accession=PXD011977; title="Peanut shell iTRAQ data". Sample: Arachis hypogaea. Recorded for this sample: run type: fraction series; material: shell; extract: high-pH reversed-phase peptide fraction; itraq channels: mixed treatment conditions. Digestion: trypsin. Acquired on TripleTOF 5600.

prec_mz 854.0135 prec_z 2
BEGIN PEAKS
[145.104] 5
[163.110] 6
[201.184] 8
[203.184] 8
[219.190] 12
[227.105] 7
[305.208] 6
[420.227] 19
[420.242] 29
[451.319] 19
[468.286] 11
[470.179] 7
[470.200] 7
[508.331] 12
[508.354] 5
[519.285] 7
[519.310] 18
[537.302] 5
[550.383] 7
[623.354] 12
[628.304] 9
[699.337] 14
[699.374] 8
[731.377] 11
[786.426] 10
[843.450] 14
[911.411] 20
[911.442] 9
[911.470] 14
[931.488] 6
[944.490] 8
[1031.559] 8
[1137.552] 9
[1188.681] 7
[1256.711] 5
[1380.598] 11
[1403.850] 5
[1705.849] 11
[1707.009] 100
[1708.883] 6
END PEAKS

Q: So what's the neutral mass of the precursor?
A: Computed: 1706.012 Da. Method: (m/z − 1.00728) × 2.

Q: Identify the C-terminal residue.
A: The residue is lysine (K).

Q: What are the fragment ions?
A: 451.32 = y1, 550.38 = y2, 420.24 = b1, 519.31 = b2, 731.38 = b4, 1256.71 = b9, 1707.01 = p

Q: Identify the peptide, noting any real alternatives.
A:
  [iTRAQ8plex]-DVPDEAILVK[iTRAQ8plex] [0.99]

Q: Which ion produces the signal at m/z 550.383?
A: m/z 550.383 is y2: the last 2 residues (VK), charge 1+.

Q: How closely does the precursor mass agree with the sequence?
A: Against the calculated m/z of 854.0111, the error is +2.9 ppm.